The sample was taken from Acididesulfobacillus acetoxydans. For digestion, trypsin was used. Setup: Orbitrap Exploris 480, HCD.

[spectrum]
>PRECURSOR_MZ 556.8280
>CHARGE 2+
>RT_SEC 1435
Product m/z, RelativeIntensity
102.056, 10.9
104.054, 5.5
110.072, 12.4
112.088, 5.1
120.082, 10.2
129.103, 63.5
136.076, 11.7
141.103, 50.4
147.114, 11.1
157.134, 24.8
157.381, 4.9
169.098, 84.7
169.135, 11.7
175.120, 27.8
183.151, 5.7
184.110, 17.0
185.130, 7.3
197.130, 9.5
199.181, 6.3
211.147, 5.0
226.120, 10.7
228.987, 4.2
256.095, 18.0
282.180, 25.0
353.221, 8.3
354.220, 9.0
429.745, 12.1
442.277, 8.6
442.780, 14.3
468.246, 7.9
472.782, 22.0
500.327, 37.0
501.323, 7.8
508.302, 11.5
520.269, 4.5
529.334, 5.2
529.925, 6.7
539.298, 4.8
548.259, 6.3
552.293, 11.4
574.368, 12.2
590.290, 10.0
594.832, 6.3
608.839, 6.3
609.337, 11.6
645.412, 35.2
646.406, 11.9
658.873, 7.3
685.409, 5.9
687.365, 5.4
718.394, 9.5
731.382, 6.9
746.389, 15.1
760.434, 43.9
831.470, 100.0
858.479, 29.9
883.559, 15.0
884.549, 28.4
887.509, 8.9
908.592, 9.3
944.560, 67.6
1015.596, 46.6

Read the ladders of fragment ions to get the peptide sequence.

Precursor m/z = 556.8280, charge = 2+, neutral mass = 1111.641 Da.

y ions, from the C-terminus, starting at water plus a proton (19.018):
y1 175.120: +156.102 = R
y? 574.368: +399.248 = a stretch of undetermined residues
y? 645.412: +71.044 = A
y? 760.434: +115.022 = D
y? 831.470: +71.036 = A
y? 944.560: +113.090 = L/I
y? 1015.596: +71.036 = A
Step from the final y ion to the whole peptide (MH+): 97.05 = P

b series, read from the N-terminus, starting from a proton (1.007):
b2 169.098: +168.091 = a gap, perhaps A + P
b3 282.180: +113.082 = L/I
b4 353.221: +71.041 = A
b5 468.246: +115.025 = D

That gives PALADA[gap 399.248]R; these steps do not settle the rest. Each L may be isoleucine.

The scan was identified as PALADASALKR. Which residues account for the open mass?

Gap 399.248 -> SALK (399.248)
The peptide's calculated mass is 1111.635 Da.

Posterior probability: 99%
Fragment matches: 831.470 y8, 169.098 b2, 944.560 y9, 141.103 a2, 1015.596 y10, 760.434 y7, 645.412 y6, 175.120 y1, 282.180 b3, 157.134 int AL-CO, 472.782 y9²⁺, 574.368 y5, 508.302 y10²⁺, 353.221 b4, 468.246 b5, 185.130 int AL, 112.088 R-NH3 immonium